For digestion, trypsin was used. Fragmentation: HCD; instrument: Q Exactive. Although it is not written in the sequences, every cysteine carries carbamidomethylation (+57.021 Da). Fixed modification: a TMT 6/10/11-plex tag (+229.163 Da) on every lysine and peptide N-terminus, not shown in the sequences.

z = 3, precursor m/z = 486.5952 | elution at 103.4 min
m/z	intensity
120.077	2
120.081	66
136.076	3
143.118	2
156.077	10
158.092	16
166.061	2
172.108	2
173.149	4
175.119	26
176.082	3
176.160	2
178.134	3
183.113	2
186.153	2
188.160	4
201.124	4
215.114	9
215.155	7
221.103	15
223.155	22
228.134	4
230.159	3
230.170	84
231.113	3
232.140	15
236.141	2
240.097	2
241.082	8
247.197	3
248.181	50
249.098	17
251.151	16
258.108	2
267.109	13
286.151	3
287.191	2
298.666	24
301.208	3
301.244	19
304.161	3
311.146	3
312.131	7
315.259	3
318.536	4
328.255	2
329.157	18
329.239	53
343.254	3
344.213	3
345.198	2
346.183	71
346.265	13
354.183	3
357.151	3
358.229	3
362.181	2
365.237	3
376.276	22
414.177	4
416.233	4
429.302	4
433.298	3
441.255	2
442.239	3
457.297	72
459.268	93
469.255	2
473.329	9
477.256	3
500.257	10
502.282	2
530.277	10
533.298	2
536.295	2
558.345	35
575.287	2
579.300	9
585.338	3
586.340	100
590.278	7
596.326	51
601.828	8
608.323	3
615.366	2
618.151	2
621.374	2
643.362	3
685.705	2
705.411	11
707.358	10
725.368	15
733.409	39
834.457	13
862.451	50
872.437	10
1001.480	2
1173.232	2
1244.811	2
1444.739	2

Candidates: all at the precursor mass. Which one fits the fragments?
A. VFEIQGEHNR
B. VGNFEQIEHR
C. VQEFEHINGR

Select C (VQEFEHINGR). Matched b and y ions by option: 2 for A, 2 for B and 15 for C.

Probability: 0.99
Assignments: 120.081 immonium F, 158.092 y1-NH3, 175.119 y1, 215.114 y2-NH3, 223.155 HI-CO internal, 228.134 IN internal, 230.170 whole tag, 232.140 y2, 240.097 QE-H2O internal, 249.098 EH-H2O internal, 251.151 HI internal, 258.108 QE internal, 267.109 EH internal, 298.666 y5^2, 301.244 a1, 329.157 y3-NH3, 329.239 b1, 346.183 y3, 354.183 y6-H2O^2, 414.177 FEH internal, 429.302 a2, 441.255 y4-H2O, 442.239 y4-NH3, 457.297 b2, 459.268 y4, 500.257 b6^2, 558.345 a3, 579.300 y5-NH3, 586.340 b3, 596.326 y5, 705.411 a4, 707.358 y6-H2O, 725.368 y6, 733.409 b4, 834.457 a5, 862.451 b5, 872.437 y7, 1001.480 y8